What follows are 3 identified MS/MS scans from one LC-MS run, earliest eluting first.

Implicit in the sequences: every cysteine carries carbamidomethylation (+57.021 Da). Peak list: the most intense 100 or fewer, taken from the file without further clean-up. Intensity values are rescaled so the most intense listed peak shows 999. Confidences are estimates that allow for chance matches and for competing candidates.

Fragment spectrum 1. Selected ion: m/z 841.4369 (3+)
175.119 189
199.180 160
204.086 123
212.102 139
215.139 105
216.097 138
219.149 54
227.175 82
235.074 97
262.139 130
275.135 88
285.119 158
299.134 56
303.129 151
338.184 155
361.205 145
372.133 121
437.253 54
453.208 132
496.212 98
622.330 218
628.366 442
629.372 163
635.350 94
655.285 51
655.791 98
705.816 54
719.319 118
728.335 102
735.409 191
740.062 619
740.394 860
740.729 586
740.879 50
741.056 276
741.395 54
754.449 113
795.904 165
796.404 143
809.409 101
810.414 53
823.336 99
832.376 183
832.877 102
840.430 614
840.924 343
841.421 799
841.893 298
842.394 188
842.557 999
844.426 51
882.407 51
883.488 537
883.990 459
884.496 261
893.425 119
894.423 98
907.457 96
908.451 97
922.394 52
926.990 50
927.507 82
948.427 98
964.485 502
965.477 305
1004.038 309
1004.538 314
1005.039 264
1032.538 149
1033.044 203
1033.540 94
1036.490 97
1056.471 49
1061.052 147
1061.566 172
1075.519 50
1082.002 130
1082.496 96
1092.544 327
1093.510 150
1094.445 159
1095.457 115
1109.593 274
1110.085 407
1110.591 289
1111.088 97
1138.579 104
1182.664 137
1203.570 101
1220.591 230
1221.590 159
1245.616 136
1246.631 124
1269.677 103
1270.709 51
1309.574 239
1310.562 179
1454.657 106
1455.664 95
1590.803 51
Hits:
1) TGGSPGGPGSPGSVGVSPIKTDPAVVDK as its M+2 isotope [0.90]
Modifications: none
Calculated monoisotopic mass: 2519.2867 Da
Explained intensity: 32%
Cleavages seen: 13 of 27
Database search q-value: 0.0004
Order not fixed by the main ion series: T1-G3, P8-G9, P11-V16, P18-K20, T21-D22, P23-V25, D27-K28
Annotated peaks: 212.102 (int(PGG)); 216.097 (b3); 262.139 (y2); 275.135 (a4); 285.119 (b4-H2O); 299.134 (int(GGSP)); 303.129 (b4); 361.205 (y3); 453.208 (int(PGGPGS)); 496.212 (b7-H2O); 628.366 (y6); 629.372 (y6 isotope); 635.350 (y12^2); 844.426 (y8); 883.488 (y18^2); 883.990 (y18^2 isotope); 884.496 (y18^2 2nd isotope); 926.990 (y19^2); 1004.038 (y21^2); 1004.538 (y21^2 isotope); 1005.039 (y21^2 2nd isotope); 1032.538 (y22^2); 1033.044 (y22^2 isotope); 1033.540 (y22^2 2nd isotope); 1061.052 (y23^2); 1109.593 (y24^2); 1110.085 (y24^2 isotope); 1110.591 (y24^2 2nd isotope); 1111.088 (y24^2 3rd isotope); 1182.664 (y11); 1269.677 (y12)

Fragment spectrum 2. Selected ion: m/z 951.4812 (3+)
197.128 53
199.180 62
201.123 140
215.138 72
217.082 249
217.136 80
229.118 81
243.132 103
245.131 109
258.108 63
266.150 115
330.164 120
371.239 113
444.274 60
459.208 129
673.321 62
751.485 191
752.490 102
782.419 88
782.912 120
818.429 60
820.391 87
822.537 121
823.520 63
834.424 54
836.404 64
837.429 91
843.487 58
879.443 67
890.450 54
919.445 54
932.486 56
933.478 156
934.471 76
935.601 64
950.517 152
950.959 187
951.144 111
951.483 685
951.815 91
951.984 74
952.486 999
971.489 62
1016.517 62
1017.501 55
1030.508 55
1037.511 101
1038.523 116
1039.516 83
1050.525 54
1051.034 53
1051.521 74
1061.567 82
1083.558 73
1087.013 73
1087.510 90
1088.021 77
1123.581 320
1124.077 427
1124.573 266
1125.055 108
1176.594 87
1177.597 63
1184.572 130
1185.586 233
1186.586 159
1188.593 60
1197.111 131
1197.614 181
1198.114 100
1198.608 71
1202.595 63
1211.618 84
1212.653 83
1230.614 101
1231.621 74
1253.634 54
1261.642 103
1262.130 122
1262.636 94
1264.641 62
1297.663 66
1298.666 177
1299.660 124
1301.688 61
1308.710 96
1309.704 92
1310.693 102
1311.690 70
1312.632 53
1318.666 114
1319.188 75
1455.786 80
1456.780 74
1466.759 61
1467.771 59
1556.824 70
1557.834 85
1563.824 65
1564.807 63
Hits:
1) SELEFPGVRFEGVEVDKLFTYFDK as its M+1 isotope [0.99]
Modifications: none
Calculated monoisotopic mass: 2850.4116 Da
Explained intensity: 32%
Cleavages seen: 9 of 23
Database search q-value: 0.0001
Order not fixed by the main ion series: S1-E2, P6-V15, T20-K24
Annotated peaks: 217.082 (b2); 330.164 (b3); 459.208 (b4); 673.321 (y5); 820.391 (y6); 836.404 (y14-H2O^2); 933.478 (y7); 951.144 (precursor^3); 951.483 (precursor^3 isotope); 951.815 (precursor^3 2nd isotope); 1016.517 (b18^2); 1061.567 (y8); 1123.581 (y19^2); 1124.077 (y19^2 isotope); 1124.573 (y19^2 2nd isotope); 1176.594 (y9); 1177.597 (y9 isotope); 1188.593 (y20-NH3^2); 1197.111 (y20^2); 1197.614 (y20^2 isotope); 1198.114 (y20^2 2nd isotope); 1198.608 (y20^2 3rd isotope); 1261.642 (y21^2)

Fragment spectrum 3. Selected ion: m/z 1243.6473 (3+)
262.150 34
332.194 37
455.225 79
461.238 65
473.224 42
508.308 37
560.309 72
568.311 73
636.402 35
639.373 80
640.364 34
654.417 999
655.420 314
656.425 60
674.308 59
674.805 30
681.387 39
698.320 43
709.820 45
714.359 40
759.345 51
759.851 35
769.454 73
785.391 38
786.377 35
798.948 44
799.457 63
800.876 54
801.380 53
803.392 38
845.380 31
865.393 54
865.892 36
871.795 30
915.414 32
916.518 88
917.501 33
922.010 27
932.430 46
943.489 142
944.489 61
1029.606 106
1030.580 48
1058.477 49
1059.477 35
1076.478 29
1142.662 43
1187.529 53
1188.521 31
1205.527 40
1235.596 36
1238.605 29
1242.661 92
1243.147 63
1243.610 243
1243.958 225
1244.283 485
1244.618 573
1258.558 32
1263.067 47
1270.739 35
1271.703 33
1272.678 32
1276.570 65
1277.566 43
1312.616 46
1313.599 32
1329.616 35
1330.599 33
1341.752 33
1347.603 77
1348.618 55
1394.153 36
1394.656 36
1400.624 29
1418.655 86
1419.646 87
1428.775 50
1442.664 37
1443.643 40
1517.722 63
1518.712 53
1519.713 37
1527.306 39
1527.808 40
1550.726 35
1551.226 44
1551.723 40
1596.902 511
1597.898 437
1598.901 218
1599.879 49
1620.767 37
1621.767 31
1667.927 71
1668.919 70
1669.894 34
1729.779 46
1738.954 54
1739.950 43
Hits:
1) AFIEVNEEGSEAAAVTELEAAPASAQIIFDPPTLVK as its M+1 isotope [0.99]
Modifications: none
Calculated monoisotopic mass: 3726.8880 Da
Explained intensity: 55%
Cleavages seen: 21 of 35
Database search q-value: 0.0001
Order not fixed by the main ion series: A1-I3, N6-E7, G9-S10, T16-E19, P22-S24, P31-K36
Annotated peaks: 332.194 (b3); 455.225 (int(PASAQ)); 461.238 (b4); 473.224 (int(TELE)); 508.308 (int(PPTLV)); 560.309 (b5); 568.311 (int(PASAQI)); 636.402 (y6-H2O); 654.417 (y6); 655.420 (y6 isotope); 656.425 (y6 2nd isotope); 769.454 (y7); 785.391 (b7-H2O); 786.377 (b7-NH3); 798.948 (y15^2); 799.457 (y15^2 isotope); 803.392 (b7); 915.414 (b8-NH3); 916.518 (y8); 932.430 (b8); 1029.606 (y9); 1058.477 (b10-H2O); 1059.477 (b10-H2O isotope); 1076.478 (b10); 1142.662 (y10); 1187.529 (b11-H2O); 1205.527 (b11); 1258.558 (b12-H2O); 1270.739 (y11); 1276.570 (b12); 1277.566 (b12 isotope); 1329.616 (b13-H2O); 1330.599 (b13-NH3); 1341.752 (y12); 1347.603 (b13); 1348.618 (b13 isotope); 1400.624 (b14-H2O); 1418.655 (b14); 1517.722 (b15); 1596.902 (y15); 1597.898 (y15 isotope); 1598.901 (y15 2nd isotope); 1667.927 (y16); 1668.919 (y16 isotope); 1729.779 (b17-H2O); 1738.954 (y17); 1739.950 (y17 isotope)

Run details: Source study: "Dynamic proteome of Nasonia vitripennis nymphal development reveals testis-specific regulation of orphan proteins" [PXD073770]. Derived from Nasonia vitripennis. Proteolytic enzyme: trypsin. For these measurements the instrument was Q Exactive HF.